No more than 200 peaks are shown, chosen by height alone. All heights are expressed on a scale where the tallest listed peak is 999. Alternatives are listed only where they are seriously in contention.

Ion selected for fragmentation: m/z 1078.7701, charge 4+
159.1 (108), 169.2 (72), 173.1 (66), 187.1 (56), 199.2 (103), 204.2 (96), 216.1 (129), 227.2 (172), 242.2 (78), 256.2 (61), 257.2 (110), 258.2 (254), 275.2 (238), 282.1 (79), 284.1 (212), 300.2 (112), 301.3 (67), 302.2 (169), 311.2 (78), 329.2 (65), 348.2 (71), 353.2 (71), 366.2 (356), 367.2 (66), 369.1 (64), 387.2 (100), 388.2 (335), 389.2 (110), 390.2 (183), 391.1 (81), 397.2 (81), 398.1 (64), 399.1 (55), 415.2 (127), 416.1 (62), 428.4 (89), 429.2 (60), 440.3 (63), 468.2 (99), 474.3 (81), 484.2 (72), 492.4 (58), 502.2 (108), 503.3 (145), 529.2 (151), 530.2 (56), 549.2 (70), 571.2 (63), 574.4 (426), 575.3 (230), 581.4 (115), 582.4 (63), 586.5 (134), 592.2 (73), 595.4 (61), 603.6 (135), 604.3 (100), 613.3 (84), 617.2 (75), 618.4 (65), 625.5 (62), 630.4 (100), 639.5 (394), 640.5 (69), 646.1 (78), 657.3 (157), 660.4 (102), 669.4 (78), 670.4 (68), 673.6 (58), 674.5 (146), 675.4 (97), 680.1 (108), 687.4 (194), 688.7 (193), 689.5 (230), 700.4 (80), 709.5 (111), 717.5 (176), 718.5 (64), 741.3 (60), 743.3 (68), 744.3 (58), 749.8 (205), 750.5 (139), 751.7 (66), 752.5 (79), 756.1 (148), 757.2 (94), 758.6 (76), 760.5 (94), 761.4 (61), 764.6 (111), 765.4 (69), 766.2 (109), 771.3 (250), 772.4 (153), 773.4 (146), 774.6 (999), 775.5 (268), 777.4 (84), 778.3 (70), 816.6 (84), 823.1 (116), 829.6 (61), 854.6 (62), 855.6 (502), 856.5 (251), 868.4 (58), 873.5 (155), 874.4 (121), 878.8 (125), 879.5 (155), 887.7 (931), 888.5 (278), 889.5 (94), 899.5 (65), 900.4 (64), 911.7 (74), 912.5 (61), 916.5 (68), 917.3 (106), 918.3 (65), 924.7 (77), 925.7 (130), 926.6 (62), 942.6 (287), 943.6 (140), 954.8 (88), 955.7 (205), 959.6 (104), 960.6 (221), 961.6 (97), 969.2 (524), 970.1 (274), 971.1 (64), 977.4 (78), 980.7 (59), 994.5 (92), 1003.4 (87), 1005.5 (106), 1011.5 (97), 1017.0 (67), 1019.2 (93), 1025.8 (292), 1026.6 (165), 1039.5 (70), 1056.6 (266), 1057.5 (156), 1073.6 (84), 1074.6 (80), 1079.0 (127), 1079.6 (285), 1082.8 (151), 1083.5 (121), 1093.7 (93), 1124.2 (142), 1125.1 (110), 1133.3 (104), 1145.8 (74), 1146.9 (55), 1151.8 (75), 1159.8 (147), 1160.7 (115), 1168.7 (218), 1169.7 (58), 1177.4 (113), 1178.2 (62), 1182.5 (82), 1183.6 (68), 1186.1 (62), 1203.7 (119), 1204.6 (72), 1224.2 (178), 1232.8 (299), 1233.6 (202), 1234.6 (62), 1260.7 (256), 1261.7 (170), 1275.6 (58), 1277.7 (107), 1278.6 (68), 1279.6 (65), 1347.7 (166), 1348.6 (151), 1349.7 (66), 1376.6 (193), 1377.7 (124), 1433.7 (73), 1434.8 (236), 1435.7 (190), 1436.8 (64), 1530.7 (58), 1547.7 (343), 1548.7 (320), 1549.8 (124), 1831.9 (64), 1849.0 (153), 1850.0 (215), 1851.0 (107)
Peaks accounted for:
275.2: y2 +QK
388.2: y3 +I
574.4: y4 +W
687.4: y5 +L
758.6: y6 +A
855.6: y7 +P
428.4: y7^2
942.6: y8 +S
1056.6: y9 +N
1203.7: y10 +F
1260.7: y11 +G
1347.7: y12 +S
674.5: y12^2
1434.8: y13 +S
1849.0: y17
366.2: b3 +DLH
529.2: b4 +Y
657.3: b5 +Q
329.2: b5^2
771.3: b6 +N
868.4: b7 +P
1005.5: b8 +H
503.3: b8^2
1277.7: b11 +SNA
639.5: b11^2
1376.6: b12 +V
1433.7: b13 +G
717.5: b13^2
1547.7: b14 +N
823.1: b15^2 +P
887.7: b16^2 +E
969.2: b17^2 +Y
1082.8: b19^2 +LN
1133.3: b20^2 +T
1168.7: b21^2 +A
1232.8: b22^2 +Q
257.2: y2-H2O
258.2: y2-NH3
669.4: y5-H2O
1831.9: y17-NH3
348.2: b3-H2O
743.3: a6
774.6: b14^2 or y14^2
159.1: imm W
367.2: b3 iso1
389.2: y3 iso1
530.2: b4 iso1
772.4: b6 iso1
856.5: y7 iso1
943.6: y8 iso1
1057.5: y9 iso1
1204.6: y10 iso1
1261.7: y11 iso1
1278.6: b11 iso1
1348.6: y12 iso1
1377.7: b12 iso1
1435.7: y13 iso1
1548.7: b14 iso1
1850.0: y17 iso1
Candidate: DLHYQNPHSNAVGNPEYLNTAQPTCLSSGFNSPALWIQK
Chance of being right: 0.99
PTMs: none
Molecular formula: C191H283N53O60S
Error: +1.6 ppm
Backbone bonds with an ion: 29 of 38
From protein: Epidermal growth factor receptor (Egfr, Q01279)
Taxon: Mus musculus

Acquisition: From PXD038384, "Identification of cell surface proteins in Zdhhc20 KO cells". Species: Mus musculus. Recorded for this sample: material: pancreatic cancer cells; genotype: wild type (parental); extract: cell surface biotinylation enrichment. The peptides result from digestion with trypsin. MS2 spectra: HCD, acquired on Orbitrap Fusion Lumos. Fragments were measured at unit resolution, so match them within 0.5 m/z.